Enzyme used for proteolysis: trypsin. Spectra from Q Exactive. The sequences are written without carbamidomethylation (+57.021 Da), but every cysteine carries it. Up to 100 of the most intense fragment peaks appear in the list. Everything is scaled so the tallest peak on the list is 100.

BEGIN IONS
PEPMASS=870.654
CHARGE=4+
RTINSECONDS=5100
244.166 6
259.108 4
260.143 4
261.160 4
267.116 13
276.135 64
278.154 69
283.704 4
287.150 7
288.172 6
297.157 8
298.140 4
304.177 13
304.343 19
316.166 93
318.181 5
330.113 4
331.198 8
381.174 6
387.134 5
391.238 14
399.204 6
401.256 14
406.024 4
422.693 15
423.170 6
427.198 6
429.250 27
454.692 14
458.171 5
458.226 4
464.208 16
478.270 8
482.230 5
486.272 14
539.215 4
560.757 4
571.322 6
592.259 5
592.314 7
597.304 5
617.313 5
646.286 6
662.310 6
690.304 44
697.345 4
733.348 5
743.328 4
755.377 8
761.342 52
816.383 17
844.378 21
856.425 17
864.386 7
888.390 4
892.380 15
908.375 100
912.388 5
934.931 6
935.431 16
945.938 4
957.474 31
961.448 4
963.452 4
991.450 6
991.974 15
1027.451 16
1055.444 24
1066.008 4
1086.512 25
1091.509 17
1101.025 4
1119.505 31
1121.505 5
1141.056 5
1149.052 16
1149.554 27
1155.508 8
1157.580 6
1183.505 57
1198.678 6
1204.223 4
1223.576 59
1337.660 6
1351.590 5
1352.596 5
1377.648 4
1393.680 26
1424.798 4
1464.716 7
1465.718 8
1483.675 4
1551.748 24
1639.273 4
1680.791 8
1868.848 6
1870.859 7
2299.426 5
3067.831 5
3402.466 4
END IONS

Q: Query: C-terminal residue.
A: K (lysine).

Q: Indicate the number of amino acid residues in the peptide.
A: Number of residues: 30.

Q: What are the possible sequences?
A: FRCPEAM(+15.99)FQPAFLGMESAGIHETTYNSIMK
P(correct): 99%

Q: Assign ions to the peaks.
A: [(260.143, "y2-H2O"), (261.160, "int FL"), (276.135, "int FQ"), (278.154, "y2"), (287.150, "b2-NH3"), (297.157, "int QPA"), (298.140, "int PEA"), (304.177, "b2"), (316.166, "int PAF"), (318.181, "int FLG"), (381.174, "b6^2"), (387.134, "int CPE"), (391.238, "y3"), (423.170, "int M(+15.99)FQ"), (429.250, "int PAFL"), (454.692, "b7^2"), (458.171, "int CPEA"), (464.208, "b3"), (478.270, "y4"), (486.272, "int PAFLG"), (592.259, "b9^2"), (592.314, "y5"), (617.313, "int PAFLGM"), (662.310, "a5"), (690.304, "b5"), (697.345, "y12^2"), (733.348, "a6"), (743.328, "b6-H2O"), (755.377, "y6"), (761.342, "b6"), (844.378, "b7-CH4SO"), (856.425, "y7"), (908.375, "b7"), (934.931, "y17^2"), (957.474, "y8"), (991.450, "b8-CH4SO"), (1027.451, "a8"), (1055.444, "b8"), (1086.512, "y9"), (1119.505, "b9-CH4SO"), (1149.052, "y21^2"), (1149.554, "y21^2 isotope"), (1155.508, "a9"), (1183.505, "b9"), (1223.576, "y10"), (1351.590, "b11"), (1352.596, "b11 isotope"), (1393.680, "y12"), (1464.716, "y13"), (1465.718, "y13 isotope"), (1551.748, "y14"), (1680.791, "y15"), (1868.848, "y17")]

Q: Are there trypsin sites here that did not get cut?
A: Cleavage did not occur after R2; the total is 1.